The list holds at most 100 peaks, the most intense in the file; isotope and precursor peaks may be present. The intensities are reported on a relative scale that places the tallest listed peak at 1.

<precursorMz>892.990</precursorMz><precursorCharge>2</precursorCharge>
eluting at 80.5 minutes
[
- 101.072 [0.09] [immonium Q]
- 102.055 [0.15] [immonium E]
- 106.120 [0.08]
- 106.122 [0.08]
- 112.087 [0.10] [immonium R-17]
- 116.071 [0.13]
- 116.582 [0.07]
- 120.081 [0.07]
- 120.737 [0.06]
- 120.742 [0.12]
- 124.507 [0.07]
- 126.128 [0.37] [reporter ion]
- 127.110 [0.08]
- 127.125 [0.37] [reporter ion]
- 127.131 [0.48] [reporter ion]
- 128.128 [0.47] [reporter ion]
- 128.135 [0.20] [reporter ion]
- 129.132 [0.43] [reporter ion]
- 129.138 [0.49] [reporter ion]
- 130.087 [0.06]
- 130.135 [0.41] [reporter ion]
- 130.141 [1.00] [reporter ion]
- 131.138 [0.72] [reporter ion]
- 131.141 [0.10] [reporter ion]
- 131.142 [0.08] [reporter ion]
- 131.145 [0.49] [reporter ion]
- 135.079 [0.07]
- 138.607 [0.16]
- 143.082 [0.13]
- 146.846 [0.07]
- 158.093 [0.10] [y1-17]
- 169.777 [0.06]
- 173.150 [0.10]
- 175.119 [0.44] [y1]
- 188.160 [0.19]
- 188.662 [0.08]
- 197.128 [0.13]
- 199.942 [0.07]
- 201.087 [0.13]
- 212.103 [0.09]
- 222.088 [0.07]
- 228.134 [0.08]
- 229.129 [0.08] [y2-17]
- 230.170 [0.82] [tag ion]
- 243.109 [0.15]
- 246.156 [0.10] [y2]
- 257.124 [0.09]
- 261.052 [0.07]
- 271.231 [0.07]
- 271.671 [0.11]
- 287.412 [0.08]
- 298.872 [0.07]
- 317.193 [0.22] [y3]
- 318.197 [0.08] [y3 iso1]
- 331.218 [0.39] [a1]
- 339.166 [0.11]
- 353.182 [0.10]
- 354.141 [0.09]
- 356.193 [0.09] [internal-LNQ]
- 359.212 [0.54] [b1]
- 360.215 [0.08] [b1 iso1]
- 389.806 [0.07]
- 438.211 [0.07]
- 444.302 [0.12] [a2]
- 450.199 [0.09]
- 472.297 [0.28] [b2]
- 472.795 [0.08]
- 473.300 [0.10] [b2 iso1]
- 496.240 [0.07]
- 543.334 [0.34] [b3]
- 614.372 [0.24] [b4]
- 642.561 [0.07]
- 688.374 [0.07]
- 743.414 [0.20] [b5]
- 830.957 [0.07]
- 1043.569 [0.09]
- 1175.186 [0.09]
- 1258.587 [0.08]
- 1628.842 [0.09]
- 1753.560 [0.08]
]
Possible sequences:
1. [+229.1629]-ELAAELNQQLEAAR: very strong
Chemical formula: C73[13C]4H130N21[15N]O26
Matched intensity: 71%
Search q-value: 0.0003
Order not shown by the fragments: L6-E11

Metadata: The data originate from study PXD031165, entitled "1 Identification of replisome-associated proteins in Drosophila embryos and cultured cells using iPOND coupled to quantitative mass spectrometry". The sample was prepared from Drosophila melanogaster. iPOND (isolation of proteins on nascent DNA) coupled to TMT quantitative proteomics was used to identify replication fork-associated proteins in post-MZT Drosophila embryos and cultured S2 cells. EdU pulse-labelled samples were compared with thymidine chase controls across biological replicates multiplexed in one TMT experiment per system. Protein digestion was performed with trypsin. Spectra were acquired by HCD fragmentation.